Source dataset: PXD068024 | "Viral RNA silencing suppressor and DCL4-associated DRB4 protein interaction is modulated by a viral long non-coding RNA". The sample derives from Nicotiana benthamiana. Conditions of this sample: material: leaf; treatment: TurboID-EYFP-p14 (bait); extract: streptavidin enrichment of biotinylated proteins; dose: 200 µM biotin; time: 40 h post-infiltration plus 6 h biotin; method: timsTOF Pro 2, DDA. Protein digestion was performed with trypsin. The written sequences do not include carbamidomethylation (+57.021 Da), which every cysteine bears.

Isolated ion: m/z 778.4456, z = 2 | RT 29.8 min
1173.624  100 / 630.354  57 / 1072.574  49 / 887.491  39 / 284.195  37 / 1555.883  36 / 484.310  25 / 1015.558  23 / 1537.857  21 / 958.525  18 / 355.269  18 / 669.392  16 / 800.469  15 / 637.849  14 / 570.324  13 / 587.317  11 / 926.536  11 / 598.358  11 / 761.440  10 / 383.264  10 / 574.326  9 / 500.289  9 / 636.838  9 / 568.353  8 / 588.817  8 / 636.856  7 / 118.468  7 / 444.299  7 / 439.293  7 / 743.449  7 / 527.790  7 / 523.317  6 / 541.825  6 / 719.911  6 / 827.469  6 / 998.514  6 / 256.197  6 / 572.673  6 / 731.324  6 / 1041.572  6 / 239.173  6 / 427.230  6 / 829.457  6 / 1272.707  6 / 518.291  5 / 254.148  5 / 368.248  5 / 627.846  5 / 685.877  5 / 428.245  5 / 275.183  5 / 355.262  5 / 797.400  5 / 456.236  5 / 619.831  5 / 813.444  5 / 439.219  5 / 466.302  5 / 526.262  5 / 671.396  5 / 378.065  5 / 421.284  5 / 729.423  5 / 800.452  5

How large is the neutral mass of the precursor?
1554.877 Da, found by subtracting 1.00728 from the m/z and multiplying the difference by 2.

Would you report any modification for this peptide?
Modifications to report: none.

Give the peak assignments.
{"256.20": "a3", "284.20": "b3", "355.27": "a4", "383.26": "b4", "444.30": "y4", "466.30": "b5-H2O", "484.31": "b5", "523.32": "b6-H2O", "527.79": "y12-H2O++", "587.32": "y13++", "598.36": "b7", "627.85": "y14-H2O++", "630.35": "y6", "636.86": "y14++", "669.39": "b8", "719.91": "y16-H2O++", "743.45": "y7", "800.47": "y8", "813.44": "b10", "887.49": "y9", "926.54": "b11", "958.53": "y10", "998.51": "y11-NH3", "1015.56": "y11", "1072.57": "y12", "1173.62": "y13", "1272.71": "y14", "1555.88": "precursor"}

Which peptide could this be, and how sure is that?
VALVTGGASGIGEGIVR, very strong

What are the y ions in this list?
y4, y6, y7, y8, y9, y10, y11, y12, y13 and y14.

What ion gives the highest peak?
The identity of the m/z 1173.624 peak is y13: the last 13 residues (TGGASGIGEGIVR), charge 1+.

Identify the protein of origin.
Xanthoxin dehydrogenase-like (LOC104235616, A0A1U7XDI9, Nicotiana sylvestris), residues 20 to 36; the same sequence is also encoded elsewhere (other genes: 1).